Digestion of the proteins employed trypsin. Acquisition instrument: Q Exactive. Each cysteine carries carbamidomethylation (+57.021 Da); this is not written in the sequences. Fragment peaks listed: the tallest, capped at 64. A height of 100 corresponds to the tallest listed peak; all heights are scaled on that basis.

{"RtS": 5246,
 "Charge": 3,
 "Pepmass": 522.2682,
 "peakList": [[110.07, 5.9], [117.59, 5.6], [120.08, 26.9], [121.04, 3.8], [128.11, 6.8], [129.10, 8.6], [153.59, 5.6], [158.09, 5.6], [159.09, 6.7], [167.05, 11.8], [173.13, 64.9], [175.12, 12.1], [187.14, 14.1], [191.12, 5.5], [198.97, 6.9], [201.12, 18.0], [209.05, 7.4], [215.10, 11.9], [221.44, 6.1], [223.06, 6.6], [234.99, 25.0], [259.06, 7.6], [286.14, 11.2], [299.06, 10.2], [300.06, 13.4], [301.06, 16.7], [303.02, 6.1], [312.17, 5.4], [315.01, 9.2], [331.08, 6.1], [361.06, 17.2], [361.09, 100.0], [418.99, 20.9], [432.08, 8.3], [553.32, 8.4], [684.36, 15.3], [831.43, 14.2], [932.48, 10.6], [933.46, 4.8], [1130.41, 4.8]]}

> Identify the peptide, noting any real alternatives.
1. TVVDAFTFMLQHR: 0.99

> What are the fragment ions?
  175.12 y1 +R
  312.17 y2 +H
  553.32 y4 +LQ
  684.36 y5 +M
  831.43 y6 +F
  932.48 y7 +T
  201.12 b2 +TV
  158.09 y1-NH3
  173.13 a2
  286.14 internal VDA
  110.07 immonium H
  120.08 immonium F

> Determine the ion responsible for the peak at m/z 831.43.
Ion: y6. m/z: 831.43. Corresponds to the last 6 residues (FMLQHR), charge 1+.

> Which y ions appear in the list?
y1, y2, y4, y5, y6 and y7.

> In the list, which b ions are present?
b2.

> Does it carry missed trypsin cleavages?
No.